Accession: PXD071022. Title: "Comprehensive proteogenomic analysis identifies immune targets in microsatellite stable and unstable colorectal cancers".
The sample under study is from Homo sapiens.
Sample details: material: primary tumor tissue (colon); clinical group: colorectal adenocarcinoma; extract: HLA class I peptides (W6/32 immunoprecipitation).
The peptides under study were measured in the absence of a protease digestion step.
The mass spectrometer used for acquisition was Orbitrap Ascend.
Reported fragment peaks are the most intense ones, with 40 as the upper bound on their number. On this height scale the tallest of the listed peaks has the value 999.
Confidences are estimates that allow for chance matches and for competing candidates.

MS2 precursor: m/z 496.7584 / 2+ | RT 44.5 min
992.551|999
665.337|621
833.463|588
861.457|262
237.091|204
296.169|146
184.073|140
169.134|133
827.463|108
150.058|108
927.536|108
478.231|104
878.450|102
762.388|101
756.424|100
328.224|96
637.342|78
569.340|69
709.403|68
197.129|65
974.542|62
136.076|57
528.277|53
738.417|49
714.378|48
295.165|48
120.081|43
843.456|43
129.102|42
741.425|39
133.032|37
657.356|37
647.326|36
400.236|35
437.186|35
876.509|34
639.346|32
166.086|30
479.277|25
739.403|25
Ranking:
* GKLEQTVSM | strong
Mods: none
Calculated monoisotopic mass: 991.5008 Da
Mass error: +1.4 ppm
Explained intensity: 12%
Backbone bonds with an ion: 3 of 8
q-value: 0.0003
Organism: Homo sapiens
Precursor neutral mass: 991.502 Da
Residues whose order the peaks leave open: G1-T6
Assigned peaks:
150.058 → y1
237.091 → y2
657.356 → b6
756.424 → b7
843.456 → b8
639.346 → b6-H2O
738.417 → b7-H2O
739.403 → b7-NH3